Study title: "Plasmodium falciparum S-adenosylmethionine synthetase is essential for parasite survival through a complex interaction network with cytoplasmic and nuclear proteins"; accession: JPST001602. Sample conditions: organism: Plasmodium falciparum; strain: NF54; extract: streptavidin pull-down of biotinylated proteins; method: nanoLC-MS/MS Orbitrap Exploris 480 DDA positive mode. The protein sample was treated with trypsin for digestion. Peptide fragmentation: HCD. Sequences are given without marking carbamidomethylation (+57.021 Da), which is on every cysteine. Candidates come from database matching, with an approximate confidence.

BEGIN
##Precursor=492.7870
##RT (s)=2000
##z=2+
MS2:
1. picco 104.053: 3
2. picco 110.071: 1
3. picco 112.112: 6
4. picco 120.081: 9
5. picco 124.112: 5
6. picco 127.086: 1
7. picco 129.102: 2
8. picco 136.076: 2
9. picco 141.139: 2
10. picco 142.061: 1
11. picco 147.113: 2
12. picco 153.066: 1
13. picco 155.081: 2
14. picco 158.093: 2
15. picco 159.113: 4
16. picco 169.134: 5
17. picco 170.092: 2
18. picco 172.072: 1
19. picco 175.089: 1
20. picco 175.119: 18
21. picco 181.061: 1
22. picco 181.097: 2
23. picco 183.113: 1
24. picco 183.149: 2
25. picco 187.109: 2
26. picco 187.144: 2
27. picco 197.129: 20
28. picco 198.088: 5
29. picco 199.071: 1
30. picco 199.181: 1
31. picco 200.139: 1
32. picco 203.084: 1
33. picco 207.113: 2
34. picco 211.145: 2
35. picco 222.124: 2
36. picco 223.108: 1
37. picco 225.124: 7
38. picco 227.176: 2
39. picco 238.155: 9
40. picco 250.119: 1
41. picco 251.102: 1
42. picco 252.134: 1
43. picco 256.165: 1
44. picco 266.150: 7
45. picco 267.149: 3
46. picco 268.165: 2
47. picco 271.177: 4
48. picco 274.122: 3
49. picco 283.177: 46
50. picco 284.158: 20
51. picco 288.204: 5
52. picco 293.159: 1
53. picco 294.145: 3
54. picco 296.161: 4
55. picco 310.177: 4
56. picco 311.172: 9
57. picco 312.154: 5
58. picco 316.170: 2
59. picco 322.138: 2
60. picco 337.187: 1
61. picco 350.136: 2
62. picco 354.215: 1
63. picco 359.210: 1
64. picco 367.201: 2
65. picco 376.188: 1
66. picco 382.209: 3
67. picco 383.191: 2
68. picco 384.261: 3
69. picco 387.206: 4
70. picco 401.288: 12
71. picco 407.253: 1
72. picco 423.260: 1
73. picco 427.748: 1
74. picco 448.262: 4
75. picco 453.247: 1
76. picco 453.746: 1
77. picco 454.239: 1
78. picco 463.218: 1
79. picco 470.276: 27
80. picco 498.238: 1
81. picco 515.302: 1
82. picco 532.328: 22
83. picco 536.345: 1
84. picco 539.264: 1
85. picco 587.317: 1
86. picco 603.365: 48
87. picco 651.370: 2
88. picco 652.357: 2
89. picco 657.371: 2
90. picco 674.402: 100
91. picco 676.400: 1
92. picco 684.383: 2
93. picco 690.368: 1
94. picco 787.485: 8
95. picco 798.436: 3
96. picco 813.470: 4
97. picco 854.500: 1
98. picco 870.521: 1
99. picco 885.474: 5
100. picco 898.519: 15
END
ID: NT[-18.0106]LAAMLIR
Certainty: very likely
Formula: C43H77N13O11S; Calculated mass: 983.5586 Da; Mass error: +0.8 ppm; Matched intensity: 62%; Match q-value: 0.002; Observed mass: 983.559 Da
Assignments: 674.40: y6 | 603.37: y5 | 283.18: a3 | 532.33: y4 | 197.13: T[-18.0106]L internal | 175.12: y1 | 401.29: y3 | 311.17: b3 | 787.49: y7 | 288.20: y2 | 169.13: T[-18.0106]L-CO internal | 198.09: b2 | 271.18: y2-NH3 | 387.21: LAAM internal | 274.12: AAM internal | 104.05: Imm-M | 382.21: b4 | 294.15: b3-NH3 | 384.26: y3-NH3 | 316.17: AML internal | 170.09: a2 | 158.09: y1-NH3 | 227.18: LI internal | 657.37: y6-NH3 | 268.17: T[-18.0106]LA internal | 199.18: LI-CO internal | 453.25: b5 | 870.52: y8 | 256.17: LAA internal | 515.30: y4-NH3 | 175.09: AM-CO internal | 181.06: b2-NH3 | 203.08: AM internal | 293.16: b3-H2O | 354.22: a4